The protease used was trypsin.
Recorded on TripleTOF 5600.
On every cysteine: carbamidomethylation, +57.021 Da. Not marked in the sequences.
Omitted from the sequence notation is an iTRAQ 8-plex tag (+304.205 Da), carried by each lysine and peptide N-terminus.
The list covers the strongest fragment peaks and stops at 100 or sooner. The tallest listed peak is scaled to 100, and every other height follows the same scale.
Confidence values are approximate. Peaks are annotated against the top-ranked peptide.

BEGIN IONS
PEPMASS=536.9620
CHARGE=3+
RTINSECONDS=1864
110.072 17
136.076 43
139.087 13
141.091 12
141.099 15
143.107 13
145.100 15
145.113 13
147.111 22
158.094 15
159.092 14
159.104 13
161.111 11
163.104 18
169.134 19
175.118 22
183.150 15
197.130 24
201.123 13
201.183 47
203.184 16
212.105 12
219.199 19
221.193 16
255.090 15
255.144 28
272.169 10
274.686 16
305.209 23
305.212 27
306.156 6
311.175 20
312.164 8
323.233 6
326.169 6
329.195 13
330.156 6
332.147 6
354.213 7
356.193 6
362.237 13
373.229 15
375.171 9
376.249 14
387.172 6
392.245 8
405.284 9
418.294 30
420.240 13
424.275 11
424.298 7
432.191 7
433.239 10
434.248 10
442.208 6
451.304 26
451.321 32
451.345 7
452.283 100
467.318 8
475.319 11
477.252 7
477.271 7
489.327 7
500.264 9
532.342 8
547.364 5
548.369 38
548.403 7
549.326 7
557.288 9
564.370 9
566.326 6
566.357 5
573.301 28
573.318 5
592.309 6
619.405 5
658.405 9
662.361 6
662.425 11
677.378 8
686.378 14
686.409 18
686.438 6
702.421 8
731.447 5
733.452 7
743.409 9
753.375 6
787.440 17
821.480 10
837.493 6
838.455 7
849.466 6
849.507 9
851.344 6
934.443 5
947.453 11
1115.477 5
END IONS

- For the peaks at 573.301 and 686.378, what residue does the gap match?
  Gap of 113.077 observed, consistent with residue mass 113.084 for leucine or isoleucine (L/I).

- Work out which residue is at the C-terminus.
  Arginine, R.

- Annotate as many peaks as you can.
  452.283 b_1 | 255.144 y_2-NH3 | 573.301 y_5 | 305.212 tag ion | 175.118 y_1 | 787.440 y_7 | 158.094 y_1-NH3 | 686.378 y_6 | 662.425 b_3 | 947.453 y_8 | 272.169 y_2 | 549.326 b_2 | 356.193 y_3-NH3

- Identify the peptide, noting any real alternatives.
  #1 FPLCTLAETPR	high, 99%